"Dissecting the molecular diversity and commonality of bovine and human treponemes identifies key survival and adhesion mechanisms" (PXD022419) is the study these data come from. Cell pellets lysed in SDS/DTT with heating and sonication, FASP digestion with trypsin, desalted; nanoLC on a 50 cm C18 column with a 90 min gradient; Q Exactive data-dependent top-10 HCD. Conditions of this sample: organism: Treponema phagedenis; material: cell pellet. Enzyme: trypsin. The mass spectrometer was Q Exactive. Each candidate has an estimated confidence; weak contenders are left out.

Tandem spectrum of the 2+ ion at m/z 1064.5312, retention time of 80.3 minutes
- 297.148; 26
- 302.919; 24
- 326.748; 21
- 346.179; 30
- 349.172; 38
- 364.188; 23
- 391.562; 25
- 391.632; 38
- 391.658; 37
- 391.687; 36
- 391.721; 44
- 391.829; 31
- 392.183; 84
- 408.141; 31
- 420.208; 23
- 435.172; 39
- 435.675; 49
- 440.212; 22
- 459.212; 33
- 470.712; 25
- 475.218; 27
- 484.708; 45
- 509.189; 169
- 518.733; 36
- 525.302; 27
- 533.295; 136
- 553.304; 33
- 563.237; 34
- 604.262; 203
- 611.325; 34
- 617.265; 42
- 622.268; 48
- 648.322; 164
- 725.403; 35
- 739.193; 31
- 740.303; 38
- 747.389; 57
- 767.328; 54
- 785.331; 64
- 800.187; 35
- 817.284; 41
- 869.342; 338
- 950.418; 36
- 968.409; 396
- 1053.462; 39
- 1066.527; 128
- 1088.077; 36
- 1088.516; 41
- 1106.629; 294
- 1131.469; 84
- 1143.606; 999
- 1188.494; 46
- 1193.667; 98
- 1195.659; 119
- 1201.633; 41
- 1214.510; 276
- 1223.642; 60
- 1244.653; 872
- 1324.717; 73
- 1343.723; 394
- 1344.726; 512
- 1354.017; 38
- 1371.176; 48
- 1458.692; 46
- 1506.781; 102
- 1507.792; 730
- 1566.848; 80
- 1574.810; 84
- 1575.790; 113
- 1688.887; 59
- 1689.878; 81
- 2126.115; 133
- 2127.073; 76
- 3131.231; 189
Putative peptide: TEYDLYVTPLWVDIASDK
How sure: confident
Lower-ranked matches: none close
PTMs: none; Calculated monoisotopic mass: 2127.0412 Da; Error: +3.1 ppm; Explained intensity: 46%; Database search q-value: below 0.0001; Order not fixed by the main ion series: T1-D4, P9-W11, S16-K18
Peak labels: [(346.179, "internal-YVT-H2O"), (349.172, "y3"), (364.188, "internal-YVT"), (392.183, "internal-YDL"), (408.141, "internal-EYD"), (420.208, "y4"), (509.189, "b4"), (533.295, "y5"), (604.262, "b5-H2O"), (622.268, "b5"), (648.322, "y6"), (747.389, "y7"), (767.328, "b6-H2O"), (785.331, "b6"), (1143.606, "y10"), (1244.653, "y11"), (1343.723, "y12"), (1344.726, "y12 isotope"), (1506.781, "y13")]
Probable second peptide in the scan: NHTSGENEVYTILGPWESNPEGGVISYMSPLGTNLLNHK, charge 4, m/z 1064.52; its peaks: b8 869.342, b9 968.409, y10 1106.629, b10 1131.469, y11 1193.667, b13 1458.692, y14 1574.810